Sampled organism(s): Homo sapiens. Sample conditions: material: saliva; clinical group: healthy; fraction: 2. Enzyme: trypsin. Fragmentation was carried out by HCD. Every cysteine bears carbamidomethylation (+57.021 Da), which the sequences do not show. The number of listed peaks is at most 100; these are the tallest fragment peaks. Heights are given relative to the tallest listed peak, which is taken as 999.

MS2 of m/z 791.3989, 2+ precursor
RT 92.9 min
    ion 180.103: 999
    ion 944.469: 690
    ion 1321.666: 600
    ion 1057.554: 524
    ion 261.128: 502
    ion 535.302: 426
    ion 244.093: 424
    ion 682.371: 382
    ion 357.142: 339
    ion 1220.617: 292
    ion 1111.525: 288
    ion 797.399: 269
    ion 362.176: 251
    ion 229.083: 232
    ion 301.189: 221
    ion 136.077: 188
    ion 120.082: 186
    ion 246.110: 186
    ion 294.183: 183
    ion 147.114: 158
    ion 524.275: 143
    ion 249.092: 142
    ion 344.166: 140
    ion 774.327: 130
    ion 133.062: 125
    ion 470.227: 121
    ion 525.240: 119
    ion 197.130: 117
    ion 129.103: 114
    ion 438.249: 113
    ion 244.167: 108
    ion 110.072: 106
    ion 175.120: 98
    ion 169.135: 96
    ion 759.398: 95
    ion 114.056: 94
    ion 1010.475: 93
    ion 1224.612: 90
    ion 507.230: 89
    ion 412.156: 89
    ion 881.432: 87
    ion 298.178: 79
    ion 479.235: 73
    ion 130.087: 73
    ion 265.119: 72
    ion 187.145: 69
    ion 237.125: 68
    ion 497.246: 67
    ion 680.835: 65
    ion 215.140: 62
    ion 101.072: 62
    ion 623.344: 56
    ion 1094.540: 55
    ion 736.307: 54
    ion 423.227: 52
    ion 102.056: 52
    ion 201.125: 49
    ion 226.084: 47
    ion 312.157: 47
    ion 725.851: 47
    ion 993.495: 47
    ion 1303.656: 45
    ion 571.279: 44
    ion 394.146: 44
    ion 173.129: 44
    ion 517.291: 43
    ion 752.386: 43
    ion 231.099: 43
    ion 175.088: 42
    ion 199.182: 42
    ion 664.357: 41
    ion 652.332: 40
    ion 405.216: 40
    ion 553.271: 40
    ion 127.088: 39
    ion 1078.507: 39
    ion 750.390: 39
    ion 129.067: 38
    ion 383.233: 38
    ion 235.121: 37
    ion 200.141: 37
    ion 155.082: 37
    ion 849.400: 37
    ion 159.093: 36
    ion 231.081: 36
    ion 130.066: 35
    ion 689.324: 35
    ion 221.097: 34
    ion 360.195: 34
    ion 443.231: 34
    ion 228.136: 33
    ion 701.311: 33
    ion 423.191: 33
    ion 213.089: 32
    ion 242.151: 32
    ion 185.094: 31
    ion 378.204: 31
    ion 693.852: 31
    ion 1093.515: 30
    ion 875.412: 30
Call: IM[Oxidation]TYLFDFPHGPK
Conf.: near certain
Alternative assignments: none found
PTMs: oxidation on M2
Formula: C76H108N16O19S
Calculated mass: 1580.7697 Da
Explained intensity: 55%
Bonds covered: 11 of 12
Protein match: Cytosolic purine 5'-nucleotidase (NT5C2, P49902)
Location: 259-271
Peak labels: 147.114 is y1 | 244.167 is y2 | 301.189 is y3 | 438.249 is y4 | 535.302 is y5 | 682.371 is y6 | 797.399 is y7 | 944.469 is y8 | 1057.554 is y9 | 1220.617 is y10 | 1321.666 is y11 | 261.128 is b2 | 362.176 is b3 | 525.240 is b4 | 129.103 is y1-H2O | 130.087 is y1-NH3 | 1303.656 is y11-H2O | 652.332 is y11-H2O²⁺ | 725.851 is y12-H2O²⁺ | 197.130 is b2-CH4SO | 298.178 is b3-CH4SO | 344.166 is b3-H2O | 507.230 is b4-H2O | 497.246 is a4 | 759.398 is p-CH4SO²⁺ | 127.088 is GP-CO internal | 155.082 is GP internal | 221.097 is M[Oxidation]T-CO internal | 231.081 is M[Oxidation]T-H2O internal | 235.121 is PH internal | 237.125 is TY-CO internal | 249.092 is M[Oxidation]T internal | 265.119 is TY internal | 360.195 is TYL-H2O internal | 378.204 is TYL internal | 394.146 is M[Oxidation]TY-H2O internal | 412.156 is M[Oxidation]TY internal | 110.072 is imm. H | 120.082 is imm. F | 136.077 is imm. Y